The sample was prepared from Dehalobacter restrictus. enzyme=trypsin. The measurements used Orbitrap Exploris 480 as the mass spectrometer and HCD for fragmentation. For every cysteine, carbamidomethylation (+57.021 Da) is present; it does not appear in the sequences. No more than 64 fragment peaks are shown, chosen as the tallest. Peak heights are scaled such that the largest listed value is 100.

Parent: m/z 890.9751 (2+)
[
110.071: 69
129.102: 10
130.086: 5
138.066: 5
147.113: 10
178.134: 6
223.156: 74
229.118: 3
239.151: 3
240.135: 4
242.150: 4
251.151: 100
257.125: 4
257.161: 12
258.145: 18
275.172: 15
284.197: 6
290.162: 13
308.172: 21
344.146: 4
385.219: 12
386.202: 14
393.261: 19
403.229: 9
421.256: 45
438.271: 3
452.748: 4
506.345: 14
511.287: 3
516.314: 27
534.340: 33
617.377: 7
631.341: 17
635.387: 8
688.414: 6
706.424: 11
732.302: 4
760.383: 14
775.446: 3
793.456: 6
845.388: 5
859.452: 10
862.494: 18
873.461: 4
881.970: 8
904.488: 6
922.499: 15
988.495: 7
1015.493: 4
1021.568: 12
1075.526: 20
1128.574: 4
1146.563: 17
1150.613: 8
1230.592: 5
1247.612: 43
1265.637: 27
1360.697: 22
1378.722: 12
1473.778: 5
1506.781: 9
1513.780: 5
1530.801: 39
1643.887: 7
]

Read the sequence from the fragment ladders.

For precursor m/z 890.9751 and charge 2+: neutral mass 1779.936 Da.

For the y series, read from the C-terminus and start from water plus a proton (19.018):
y1 147.113: +128.095 = K
y2 275.172: +128.059 = Q
y3 403.229: +128.057 = Q
y4 516.314: +113.085 = L/I
y5 631.341: +115.027 = D
y6 760.383: +129.042 = E
y7 859.452: +99.069 = V
y8 988.495: +129.043 = E
y9 1075.526: +87.031 = S
y10 1146.563: +71.037 = A
y11 1247.612: +101.049 = T
y12 1360.697: +113.085 = L/I
y13 1473.778: +113.081 = L/I
y14 1530.801: +57.023 = G
y15 1643.887: +113.086 = L/I
Interval from the last y ion to the full peptide (MH+): 137.06 = H

b ladder (N-terminus first), start = proton (1.007):
b2 251.151: +250.144 = possibly H + L/I (order not shown)
b3 308.172: +57.021 = G
b4 421.256: +113.084 = L/I
b5 534.340: +113.084 = L/I
b6 635.387: +101.047 = T
b7 706.424: +71.037 = A
b8 793.456: +87.032 = S
b9 922.499: +129.043 = E
b10 1021.568: +99.069 = V
b11 1150.613: +129.045 = E
b12 1265.637: +115.024 = D
b13 1378.722: +113.085 = L/I
b14 1506.781: +128.059 = Q
From the final b ion to the whole peptide (MH+ minus water): 256.15 = possibly K + Q (order not shown)

The matching sequence is HLGLITASEVEDLQQK, which has a calculated mass of 1779.937 Da. The masses do not tell L from I, so that choice is not read from the ladders.

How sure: near certain
Peak identities: 110.071 is immonium H, 129.102 is y1-H2O, 130.086 is y1-NH3, 147.113 is y1, 223.156 is a2, 229.118 is internal-EV, 242.150 is internal-LQ, 251.151 is b2, 257.125 is internal-QQ, 257.161 is y2-H2O, 258.145 is y2-NH3, 275.172 is y2, 284.197 is internal-LGL, 290.162 is b3-H2O, 308.172 is b3, 344.146 is internal-VED, 385.219 is y3-H2O, 386.202 is y3-NH3, 393.261 is a4, 403.229 is y3, 421.256 is b4, 452.748 is b9-H2O(2+), 506.345 is a5, 511.287 is b10(2+), 516.314 is y4, 534.340 is b5, 617.377 is b6-H2O, 631.341 is y5, 635.387 is b6, 688.414 is b7-H2O, 706.424 is b7, 760.383 is y6, 775.446 is b8-H2O, 793.456 is b8, 859.452 is y7, 881.970 is precursor-H2O(2+), 904.488 is b9-H2O, 922.499 is b9, 988.495 is y8, 1021.568 is b10, 1075.526 is y9, 1146.563 is y10, 1150.613 is b11, 1230.592 is y11-NH3, 1247.612 is y11, 1265.637 is b12, 1360.697 is y12, 1378.722 is b13, 1473.778 is y13, 1506.781 is b14, 1513.780 is y14-NH3, 1530.801 is y14, 1643.887 is y15